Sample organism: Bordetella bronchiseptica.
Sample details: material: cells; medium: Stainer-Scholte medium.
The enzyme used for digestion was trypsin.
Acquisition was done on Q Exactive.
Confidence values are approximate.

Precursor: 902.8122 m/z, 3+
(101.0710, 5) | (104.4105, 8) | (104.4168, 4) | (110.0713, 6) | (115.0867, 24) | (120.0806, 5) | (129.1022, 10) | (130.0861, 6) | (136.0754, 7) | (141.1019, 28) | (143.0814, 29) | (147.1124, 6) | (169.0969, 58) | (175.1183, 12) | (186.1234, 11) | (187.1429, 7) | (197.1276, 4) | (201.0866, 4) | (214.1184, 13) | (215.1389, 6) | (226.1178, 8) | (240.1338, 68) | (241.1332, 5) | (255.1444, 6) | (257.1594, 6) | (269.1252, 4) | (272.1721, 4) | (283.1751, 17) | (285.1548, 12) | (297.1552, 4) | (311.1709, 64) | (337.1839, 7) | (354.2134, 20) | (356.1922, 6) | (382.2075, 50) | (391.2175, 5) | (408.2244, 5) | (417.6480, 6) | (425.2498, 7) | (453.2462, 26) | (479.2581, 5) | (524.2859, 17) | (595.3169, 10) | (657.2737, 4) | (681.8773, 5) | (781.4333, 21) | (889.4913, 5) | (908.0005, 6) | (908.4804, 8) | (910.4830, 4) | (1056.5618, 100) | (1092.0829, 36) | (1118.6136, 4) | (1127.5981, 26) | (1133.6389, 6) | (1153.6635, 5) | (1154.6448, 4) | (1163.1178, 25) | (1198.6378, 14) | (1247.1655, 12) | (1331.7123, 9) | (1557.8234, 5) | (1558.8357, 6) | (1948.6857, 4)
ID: AAAPAAAAPAETRPEPTPALAPQAAAAPR
P(correct): 0.90
Modified residues: none
Elemental formula: C118H192N36O37
Calculated mass: 2705.4249 Da
Error: -3.7 ppm
Matched intensity: 83%
Backbone bonds with an ion: 13 of 28
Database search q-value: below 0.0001
Species: Bordetella bronchiseptica
Peak annotations: 101.0710 immonium Q | 115.0867 a2 | 141.1019 int(AP-CO) | 143.0814 b2 | 169.0969 int(AP) | 175.1183 y1 | 186.1234 a3 | 201.0866 int(AE) | 214.1184 b3 | 226.1178 int(PQ) | 240.1338 int(AAP) | 255.1444 y2-NH3 | 272.1721 y2 | 283.1751 a4 | 285.1548 int(AAAA) | 297.1552 int(APQ) | 311.1709 b4 | 354.2134 a5 | 382.2075 b5 | 391.2175 y8++ | 425.2498 a6 | 453.2462 b6 | 479.2581 int(PAAAAP) | 524.2859 b7 | 595.3169 b8 | 781.4333 y8 | 908.0005 y18++ | 1056.5618 y21++ | 1092.0829 y22++ | 1127.5981 y23++ | 1133.6389 y12 | 1163.1178 y24++ | 1198.6378 y25++ | 1247.1655 y26++ | 1557.8234 y16 | 1558.8357 y16 isotope